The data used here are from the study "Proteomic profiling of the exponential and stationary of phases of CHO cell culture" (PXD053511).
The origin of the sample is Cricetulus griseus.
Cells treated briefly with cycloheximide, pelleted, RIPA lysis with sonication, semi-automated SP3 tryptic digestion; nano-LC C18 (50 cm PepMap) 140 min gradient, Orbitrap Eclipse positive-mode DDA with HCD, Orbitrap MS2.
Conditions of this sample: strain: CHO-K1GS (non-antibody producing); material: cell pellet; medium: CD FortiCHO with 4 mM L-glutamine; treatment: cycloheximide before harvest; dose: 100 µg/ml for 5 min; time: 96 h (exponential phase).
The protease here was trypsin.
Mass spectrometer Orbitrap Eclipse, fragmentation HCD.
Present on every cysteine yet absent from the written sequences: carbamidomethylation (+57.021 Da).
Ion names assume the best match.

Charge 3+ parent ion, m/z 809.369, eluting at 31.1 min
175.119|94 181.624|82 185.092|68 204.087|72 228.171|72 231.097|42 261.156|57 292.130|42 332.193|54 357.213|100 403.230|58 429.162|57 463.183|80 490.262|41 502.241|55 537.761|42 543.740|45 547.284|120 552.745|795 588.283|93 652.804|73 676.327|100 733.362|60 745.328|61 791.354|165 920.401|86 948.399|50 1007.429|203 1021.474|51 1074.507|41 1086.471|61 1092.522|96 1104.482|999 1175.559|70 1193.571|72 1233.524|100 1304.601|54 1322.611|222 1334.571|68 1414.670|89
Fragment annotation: internal PS (185.092), b2 (228.171), internal TE (231.097), y2 (261.156), y3 (332.193), b3 (357.213), y4 (403.230), internal PSED (429.162), internal PSYD (463.183), y5 (490.262), b9-H2O++ (502.241), b10-H2O++ (537.761), y11-H2O++ (543.740), y6 (547.284), y11++ (552.745), b11-H2O++ (588.283), b12-H2O++ (652.804), y7 (676.327), y8 (791.354), y9 (920.401), y10 (1007.429), b10-H2O (1074.507), y11-H2O (1086.471), b10 (1092.522), y11 (1104.482), b11-H2O (1175.559), b11 (1193.571), y12 (1233.524), b12-H2O (1304.601), b12 (1322.611), y13 (1334.571)
Likeliest peptide: VKEPSYDTTATEPSEDEGSAANK (very high, 99%)
Modified residues: none
Formula: C100H156N26O44
Calculated monoisotopic mass: 2425.0769 Da
Explained intensity: 87%
Backbone bonds with an ion: 14 of 22
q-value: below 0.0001
Neutral mass: 2425.085 Da
Stretches of unproven order: V1-K2, P4-A10, N22-K23